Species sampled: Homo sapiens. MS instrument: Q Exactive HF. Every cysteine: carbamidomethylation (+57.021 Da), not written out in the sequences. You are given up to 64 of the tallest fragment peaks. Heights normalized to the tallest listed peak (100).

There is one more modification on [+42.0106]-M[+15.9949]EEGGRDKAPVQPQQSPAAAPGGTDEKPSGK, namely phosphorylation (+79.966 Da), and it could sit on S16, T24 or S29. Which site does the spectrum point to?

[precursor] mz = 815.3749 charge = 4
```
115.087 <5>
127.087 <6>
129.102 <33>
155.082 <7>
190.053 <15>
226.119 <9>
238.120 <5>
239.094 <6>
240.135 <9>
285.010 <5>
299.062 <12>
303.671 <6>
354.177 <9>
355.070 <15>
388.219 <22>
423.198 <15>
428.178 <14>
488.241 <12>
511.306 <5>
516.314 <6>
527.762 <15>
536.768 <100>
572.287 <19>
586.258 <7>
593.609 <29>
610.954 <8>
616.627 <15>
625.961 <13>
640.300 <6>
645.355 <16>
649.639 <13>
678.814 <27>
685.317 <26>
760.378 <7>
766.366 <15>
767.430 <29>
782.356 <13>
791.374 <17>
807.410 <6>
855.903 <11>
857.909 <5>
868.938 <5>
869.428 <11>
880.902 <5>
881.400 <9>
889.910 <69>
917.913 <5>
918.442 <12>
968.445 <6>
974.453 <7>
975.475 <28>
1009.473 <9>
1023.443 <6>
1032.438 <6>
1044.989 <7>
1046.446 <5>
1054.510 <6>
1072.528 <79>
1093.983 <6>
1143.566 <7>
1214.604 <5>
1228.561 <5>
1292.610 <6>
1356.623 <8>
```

The assignment to S16 agrees with y11^2+ at 536.768, y10 at 975.475 and y11 at 1072.528, while the assignment to T24 does not. The assignment to S16 agrees with y11^2+ at 536.768, y10 at 975.475 and y11 at 1072.528, while the assignment to S29 does not. The modification is on S16: [+42.0106]-M[+15.9949]EEGGRDKAPVQPQQS[+79.9663]PAAAPGGTDEKPSGK.

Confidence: near certain, 99%
Peak labels: {"536.77": "y11^2+", "1072.53": "y11", "889.91": "b16-H3PO4^2+", "129.10": "y1-H2O", "975.48": "y10", "678.81": "b12^2+", "388.22": "y4", "572.29": "y12^2+", "791.37": "b14^2+", "645.36": "y6", "527.76": "y11-H2O^2+", "190.05": "b1", "428.18": "PGGTD internal", "488.24": "y10^2+", "1009.47": "b19-H3PO4^2+", "240.14": "PAA internal", "226.12": "QP internal", "354.18": "QPQ internal", "1356.62": "b12", "155.08": "PG internal", "760.38": "y7", "1044.99": "b20-H3PO4^2+", "1143.57": "y12", "1032.44": "b9", "1292.61": "b12-CH4SO", "1054.51": "y11-H2O", "516.31": "y5", "968.45": "b9-CH4SO", "1093.98": "b20^2+", "127.09": "PG-CO internal", "1214.60": "y13", "1228.56": "b11"}